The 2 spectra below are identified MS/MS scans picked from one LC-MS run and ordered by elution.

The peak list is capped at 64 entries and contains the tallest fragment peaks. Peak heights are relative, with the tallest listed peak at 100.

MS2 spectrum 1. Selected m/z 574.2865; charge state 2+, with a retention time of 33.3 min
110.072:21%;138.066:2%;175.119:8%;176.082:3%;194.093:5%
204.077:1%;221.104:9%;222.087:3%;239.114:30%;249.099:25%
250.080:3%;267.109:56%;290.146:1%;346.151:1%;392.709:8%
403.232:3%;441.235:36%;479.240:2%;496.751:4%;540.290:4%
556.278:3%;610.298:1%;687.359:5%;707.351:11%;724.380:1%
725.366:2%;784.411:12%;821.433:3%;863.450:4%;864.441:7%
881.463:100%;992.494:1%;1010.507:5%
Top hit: HEPPFHLDR, 0.99
Modified residues: none
Precursor error: +1.2 ppm
Matched intensity: 90%
Precursor neutral mass: 1146.558 Da
Annotated peaks: 175.12 is y(1), 290.15 is y(2), 403.23 is y(3), 540.29 is y(4), 687.36 is y(5), 784.41 is y(6), 392.71 is y(6)++, 881.46 is y(7), 441.24 is y(7)++, 1010.51 is y(8), 267.11 is b(2), 863.45 is y(7)-H2O, 864.44 is y(7)-NH3, 992.49 is y(8)-H2O, 496.75 is y(8)-H2O++, 249.10 is b(2)-H2O, 346.15 is b(3)-H2O, 239.11 is a(2), 479.24 is internal PPFH, 610.30 is internal PFHLD, 707.35 is internal PPFHLD, 110.07 is Imm-H

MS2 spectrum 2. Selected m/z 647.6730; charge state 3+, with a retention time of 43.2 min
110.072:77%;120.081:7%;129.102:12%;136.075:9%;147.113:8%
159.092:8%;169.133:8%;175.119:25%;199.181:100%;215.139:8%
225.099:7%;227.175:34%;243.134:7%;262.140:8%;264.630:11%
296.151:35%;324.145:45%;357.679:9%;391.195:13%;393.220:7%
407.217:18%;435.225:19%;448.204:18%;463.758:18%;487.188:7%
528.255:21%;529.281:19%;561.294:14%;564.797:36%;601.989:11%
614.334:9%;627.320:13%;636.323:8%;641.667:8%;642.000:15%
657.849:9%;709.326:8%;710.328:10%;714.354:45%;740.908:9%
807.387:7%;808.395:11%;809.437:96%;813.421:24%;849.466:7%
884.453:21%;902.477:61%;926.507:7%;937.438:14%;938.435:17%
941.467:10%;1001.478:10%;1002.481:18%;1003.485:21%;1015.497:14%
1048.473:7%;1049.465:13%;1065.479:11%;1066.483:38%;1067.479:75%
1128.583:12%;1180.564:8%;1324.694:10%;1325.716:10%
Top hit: HWHRPVLMAVSVHSER, 0.99
Modified residues: none
Precursor error: +1.0 ppm
Matched intensity: 55%
Precursor neutral mass: 1939.997 Da
Annotated peaks: 175.12 is y(1), 391.20 is y(3), 528.26 is y(4), 264.63 is y(4)++, 627.32 is y(5), 884.45 is y(8), 1015.50 is y(9), 1324.69 is y(12), 740.91 is y(13)++, 809.44 is y(14)++, 902.48 is y(15)++, 601.99 is y(15)+++, 324.15 is b(2), 714.35 is b(5), 357.68 is b(5)++, 813.42 is b(6), 407.22 is b(6)++, 926.51 is b(7), 463.76 is b(7)++, 529.28 is b(8)++, 1128.58 is b(9), 564.80 is b(9)++, 614.33 is b(10)++, 657.85 is b(11)++, 296.15 is a(2), 641.67 is p-H2O+++, 642.00 is p-NH3+++, 225.10 is internal HS, 110.07 is Imm-H, 159.09 is Imm-W

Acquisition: Source species: Homo sapiens. The protease used was trypsin. The technique used to fragment the peptides was HCD.